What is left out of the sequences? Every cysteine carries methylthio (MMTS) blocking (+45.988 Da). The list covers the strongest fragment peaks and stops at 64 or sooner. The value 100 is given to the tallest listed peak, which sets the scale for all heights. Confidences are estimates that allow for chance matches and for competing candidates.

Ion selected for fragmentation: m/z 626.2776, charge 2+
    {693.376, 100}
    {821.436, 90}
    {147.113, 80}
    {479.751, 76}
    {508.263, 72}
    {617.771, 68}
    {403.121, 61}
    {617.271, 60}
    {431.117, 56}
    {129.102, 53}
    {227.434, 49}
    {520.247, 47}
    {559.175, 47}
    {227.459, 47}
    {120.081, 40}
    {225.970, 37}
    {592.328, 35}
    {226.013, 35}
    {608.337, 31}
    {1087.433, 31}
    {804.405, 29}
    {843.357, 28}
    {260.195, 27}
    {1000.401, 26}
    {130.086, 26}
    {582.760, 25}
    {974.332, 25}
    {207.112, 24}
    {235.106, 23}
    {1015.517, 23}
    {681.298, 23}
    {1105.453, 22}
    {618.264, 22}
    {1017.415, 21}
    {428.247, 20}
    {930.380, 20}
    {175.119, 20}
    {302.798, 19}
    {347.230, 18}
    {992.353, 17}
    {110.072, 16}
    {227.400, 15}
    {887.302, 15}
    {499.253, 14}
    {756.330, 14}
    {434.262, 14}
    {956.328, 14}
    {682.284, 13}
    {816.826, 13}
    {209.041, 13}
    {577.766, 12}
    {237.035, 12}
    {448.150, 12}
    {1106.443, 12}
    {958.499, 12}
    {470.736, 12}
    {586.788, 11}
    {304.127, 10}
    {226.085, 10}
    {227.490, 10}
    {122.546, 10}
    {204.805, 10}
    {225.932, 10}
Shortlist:
1) SCGHQTSASSLK 99%
Formula: C48H82N16O19S2
Precursor error: +1.8 ppm
Taxon: Homo sapiens
Precursor neutral mass: 1250.541 Da
Fragment assignments:
    {693.376, 100} [y(7)]
    {821.436, 90} [y(8)]
    {147.113, 80} [y(1)]
    {479.751, 76} [y(9)^2]
    {508.263, 72} [y(10)^2]
    {617.771, 68} [parent-NH3^2]
    {403.121, 61} [a(4)]
    {617.271, 60} [parent-H2O^2]
    {431.117, 56} [b(4)]
    {129.102, 53} [y(1)-H2O]
    {227.434, 49} [unknown]
    {520.247, 47} [unknown]
    {559.175, 47} [b(5)]
    {227.459, 47} [unknown]
    {120.081, 40} [unknown]
    {225.970, 37} [unknown]
    {592.328, 35} [y(6)]
    {226.013, 35} [unknown]
    {608.337, 31} [unknown]
    {1087.433, 31} [b(11)-H2O]
    {804.405, 29} [y(8)-NH3]
    {843.357, 28} [unknown]
    {260.195, 27} [y(2)]
    {1000.401, 26} [unknown]
    {130.086, 26} [y(1)-NH3]
    {582.760, 25} [y(11)^2]
    {974.332, 25} [b(10)-H2O]
    {207.112, 24} [unknown]
    {235.106, 23} [unknown]
    {1015.517, 23} [y(10)]
    {681.298, 23} [unknown]
    {1105.453, 22} [b(11)]
    {618.264, 22} [unknown]
    {1017.415, 21} [unknown]
    {428.247, 20} [unknown]
    {930.380, 20} [unknown]
    {175.119, 20} [unknown]
    {302.798, 19} [unknown]
    {347.230, 18} [y(3)]
    {992.353, 17} [b(10)]
    {110.072, 16} [imm. H]
    {227.400, 15} [unknown]
    {887.302, 15} [b(9)-H2O]
    {499.253, 14} [y(10)-H2O^2]
    {756.330, 14} [unknown]
    {434.262, 14} [y(4)]
    {956.328, 14} [unknown]
    {682.284, 13} [unknown]
    {816.826, 13} [unknown]
    {209.041, 13} [a(2)]
    {577.766, 12} [unknown]
    {237.035, 12} [b(2)]
    {448.150, 12} [unknown]
    {1106.443, 12} [unknown]
    {958.499, 12} [y(9)]
    {470.736, 12} [unknown]
    {586.788, 11} [unknown]
    {304.127, 10} [unknown]
    {226.085, 10} [unknown]
    {227.490, 10} [unknown]
    {122.546, 10} [unknown]
    {204.805, 10} [unknown]
    {225.932, 10} [unknown]

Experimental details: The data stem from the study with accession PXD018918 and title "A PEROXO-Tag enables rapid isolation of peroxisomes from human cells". This sample is of Homo sapiens origin. Sample details: strain: HEK293T; material: whole-cell lysate; extract: none (whole-cell digest); pool: Control-PEROXO and HA-PEROXO cells combined, high pH fractionated. Peptides were generated by digestion with trypsin. The instrument was Q Exactive HF-X.